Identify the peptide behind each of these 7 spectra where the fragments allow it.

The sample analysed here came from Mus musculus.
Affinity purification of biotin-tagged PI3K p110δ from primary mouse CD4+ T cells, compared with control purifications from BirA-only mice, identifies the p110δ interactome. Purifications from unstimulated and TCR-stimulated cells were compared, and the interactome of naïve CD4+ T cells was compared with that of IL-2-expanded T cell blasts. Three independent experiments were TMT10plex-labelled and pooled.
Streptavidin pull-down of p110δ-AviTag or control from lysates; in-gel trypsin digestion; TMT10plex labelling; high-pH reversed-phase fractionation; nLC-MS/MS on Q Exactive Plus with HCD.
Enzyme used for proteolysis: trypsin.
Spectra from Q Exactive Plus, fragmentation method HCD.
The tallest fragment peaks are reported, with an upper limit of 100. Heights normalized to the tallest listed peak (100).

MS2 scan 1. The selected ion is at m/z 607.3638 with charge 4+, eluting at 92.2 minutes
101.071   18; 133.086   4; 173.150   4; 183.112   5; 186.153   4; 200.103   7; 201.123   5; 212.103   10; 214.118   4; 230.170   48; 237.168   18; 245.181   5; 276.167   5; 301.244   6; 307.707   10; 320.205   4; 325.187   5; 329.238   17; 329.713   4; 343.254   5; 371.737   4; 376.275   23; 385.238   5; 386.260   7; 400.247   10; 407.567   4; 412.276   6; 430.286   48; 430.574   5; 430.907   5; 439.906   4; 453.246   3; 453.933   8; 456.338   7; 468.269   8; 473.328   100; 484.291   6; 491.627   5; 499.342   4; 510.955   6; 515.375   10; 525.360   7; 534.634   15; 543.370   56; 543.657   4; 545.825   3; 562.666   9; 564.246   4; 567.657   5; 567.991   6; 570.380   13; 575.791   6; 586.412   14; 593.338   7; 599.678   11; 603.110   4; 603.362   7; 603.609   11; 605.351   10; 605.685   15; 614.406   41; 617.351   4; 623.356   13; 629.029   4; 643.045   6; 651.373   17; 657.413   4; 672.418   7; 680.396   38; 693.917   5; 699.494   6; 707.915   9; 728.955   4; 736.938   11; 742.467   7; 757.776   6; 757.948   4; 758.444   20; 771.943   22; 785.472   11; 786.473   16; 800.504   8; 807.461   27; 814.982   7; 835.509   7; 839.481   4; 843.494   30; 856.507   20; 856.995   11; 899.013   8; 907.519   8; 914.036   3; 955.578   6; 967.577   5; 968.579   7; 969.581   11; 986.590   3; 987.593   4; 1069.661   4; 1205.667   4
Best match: no peptide assigned

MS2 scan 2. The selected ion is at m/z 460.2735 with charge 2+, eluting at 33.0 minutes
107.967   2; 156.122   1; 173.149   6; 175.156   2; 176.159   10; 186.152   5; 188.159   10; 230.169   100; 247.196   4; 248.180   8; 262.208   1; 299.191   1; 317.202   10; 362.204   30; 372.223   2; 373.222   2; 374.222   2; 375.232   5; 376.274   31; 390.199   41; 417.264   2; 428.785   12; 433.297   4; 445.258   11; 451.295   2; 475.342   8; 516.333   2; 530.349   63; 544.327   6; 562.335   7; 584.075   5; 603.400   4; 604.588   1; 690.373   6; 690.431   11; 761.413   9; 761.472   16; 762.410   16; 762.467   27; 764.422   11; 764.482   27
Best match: unidentified

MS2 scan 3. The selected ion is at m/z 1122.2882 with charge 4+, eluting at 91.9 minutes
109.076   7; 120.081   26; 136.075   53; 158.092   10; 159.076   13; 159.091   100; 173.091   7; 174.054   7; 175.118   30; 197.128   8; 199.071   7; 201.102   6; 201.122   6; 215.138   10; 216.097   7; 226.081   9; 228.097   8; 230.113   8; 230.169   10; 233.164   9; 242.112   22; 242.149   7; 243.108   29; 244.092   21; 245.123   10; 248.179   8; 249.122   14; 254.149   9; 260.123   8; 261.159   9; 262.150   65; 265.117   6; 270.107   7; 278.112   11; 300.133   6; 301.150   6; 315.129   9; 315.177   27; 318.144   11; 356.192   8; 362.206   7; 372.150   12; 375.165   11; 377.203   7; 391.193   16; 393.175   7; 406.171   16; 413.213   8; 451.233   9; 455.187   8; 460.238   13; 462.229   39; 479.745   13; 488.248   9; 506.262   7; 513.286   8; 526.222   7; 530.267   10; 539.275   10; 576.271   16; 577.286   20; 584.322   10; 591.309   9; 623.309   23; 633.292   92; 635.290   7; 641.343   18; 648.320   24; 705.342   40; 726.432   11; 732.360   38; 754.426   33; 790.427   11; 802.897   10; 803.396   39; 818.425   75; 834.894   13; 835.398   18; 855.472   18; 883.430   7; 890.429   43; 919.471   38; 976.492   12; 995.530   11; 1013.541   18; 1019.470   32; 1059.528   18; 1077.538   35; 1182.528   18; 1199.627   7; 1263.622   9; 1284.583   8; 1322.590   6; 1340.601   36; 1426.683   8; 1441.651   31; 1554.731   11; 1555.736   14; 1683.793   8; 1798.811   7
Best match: no reliable match

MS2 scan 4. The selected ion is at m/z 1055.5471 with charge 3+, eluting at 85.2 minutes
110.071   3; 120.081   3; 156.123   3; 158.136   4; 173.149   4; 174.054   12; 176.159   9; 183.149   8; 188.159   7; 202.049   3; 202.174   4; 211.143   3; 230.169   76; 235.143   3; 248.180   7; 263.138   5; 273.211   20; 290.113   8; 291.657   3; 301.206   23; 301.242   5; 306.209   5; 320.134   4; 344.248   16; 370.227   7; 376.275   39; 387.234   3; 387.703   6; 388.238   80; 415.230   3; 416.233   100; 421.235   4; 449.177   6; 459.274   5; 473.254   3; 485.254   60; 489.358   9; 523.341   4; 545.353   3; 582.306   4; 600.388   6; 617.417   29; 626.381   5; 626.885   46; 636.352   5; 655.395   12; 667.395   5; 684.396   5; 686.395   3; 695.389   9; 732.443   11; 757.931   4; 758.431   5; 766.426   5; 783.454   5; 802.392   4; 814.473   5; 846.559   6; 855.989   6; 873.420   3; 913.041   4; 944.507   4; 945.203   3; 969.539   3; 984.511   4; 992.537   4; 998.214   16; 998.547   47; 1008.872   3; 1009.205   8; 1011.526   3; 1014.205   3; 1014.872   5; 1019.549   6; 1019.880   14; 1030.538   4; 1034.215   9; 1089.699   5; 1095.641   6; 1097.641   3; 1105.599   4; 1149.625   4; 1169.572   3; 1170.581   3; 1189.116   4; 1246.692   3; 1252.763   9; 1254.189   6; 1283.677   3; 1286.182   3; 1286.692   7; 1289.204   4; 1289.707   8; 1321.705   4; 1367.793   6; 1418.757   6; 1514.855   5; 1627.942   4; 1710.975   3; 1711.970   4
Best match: no confident match

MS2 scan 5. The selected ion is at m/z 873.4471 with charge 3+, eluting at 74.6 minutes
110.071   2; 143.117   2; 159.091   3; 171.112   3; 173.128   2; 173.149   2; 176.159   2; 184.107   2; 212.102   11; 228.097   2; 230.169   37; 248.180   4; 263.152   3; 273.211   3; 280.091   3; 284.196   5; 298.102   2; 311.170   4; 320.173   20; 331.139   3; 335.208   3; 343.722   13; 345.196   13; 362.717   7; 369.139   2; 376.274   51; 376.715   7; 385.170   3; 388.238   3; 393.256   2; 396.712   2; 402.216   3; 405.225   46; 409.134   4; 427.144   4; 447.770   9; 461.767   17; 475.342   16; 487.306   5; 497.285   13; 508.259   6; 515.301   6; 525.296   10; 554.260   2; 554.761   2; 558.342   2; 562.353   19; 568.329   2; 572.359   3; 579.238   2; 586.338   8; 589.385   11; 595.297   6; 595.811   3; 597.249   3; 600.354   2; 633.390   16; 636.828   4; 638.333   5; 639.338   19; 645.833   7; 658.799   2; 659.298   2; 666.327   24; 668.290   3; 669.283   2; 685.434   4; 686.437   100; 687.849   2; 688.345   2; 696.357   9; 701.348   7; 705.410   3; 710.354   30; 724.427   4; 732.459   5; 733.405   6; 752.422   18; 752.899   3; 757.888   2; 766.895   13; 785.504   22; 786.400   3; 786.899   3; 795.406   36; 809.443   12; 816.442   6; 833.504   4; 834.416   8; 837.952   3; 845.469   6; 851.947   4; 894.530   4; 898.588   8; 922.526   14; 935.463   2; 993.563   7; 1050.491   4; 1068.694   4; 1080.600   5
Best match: no reliable match

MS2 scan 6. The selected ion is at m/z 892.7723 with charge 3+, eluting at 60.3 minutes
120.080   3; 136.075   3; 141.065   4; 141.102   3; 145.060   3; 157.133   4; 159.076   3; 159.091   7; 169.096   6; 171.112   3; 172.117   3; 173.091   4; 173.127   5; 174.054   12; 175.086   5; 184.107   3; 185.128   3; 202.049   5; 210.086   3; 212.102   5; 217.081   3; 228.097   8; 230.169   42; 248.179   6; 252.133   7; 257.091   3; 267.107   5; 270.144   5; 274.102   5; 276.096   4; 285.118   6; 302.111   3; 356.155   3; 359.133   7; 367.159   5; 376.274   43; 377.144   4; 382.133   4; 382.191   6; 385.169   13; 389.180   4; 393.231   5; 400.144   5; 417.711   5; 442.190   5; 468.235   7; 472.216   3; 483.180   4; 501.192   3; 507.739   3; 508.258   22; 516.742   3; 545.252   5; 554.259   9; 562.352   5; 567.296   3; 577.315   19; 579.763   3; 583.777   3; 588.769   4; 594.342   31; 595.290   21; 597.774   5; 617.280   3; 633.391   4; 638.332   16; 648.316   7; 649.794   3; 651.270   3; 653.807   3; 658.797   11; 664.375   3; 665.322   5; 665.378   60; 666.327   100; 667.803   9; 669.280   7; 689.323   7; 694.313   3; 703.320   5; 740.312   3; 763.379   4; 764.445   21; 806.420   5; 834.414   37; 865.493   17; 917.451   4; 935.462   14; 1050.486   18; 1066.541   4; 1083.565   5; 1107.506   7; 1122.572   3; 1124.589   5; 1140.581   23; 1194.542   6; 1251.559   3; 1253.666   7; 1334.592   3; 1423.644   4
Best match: no reliable match

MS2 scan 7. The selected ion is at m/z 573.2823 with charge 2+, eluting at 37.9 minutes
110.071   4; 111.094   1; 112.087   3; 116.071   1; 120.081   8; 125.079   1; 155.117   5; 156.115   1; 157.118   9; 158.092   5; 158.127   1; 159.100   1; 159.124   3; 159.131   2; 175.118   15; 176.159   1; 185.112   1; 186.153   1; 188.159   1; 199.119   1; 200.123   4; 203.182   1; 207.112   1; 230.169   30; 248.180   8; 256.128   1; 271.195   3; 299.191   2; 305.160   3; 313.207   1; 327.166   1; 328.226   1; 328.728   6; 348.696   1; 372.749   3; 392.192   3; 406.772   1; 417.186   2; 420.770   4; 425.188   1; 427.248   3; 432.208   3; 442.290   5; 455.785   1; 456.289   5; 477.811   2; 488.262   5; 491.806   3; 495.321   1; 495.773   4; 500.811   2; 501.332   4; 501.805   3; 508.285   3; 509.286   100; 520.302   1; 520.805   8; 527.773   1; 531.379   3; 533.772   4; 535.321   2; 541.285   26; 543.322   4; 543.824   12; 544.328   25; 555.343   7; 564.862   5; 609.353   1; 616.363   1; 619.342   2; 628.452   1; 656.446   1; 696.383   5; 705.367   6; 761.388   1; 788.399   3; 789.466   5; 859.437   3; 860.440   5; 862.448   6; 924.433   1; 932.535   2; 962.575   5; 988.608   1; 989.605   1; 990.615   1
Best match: not identified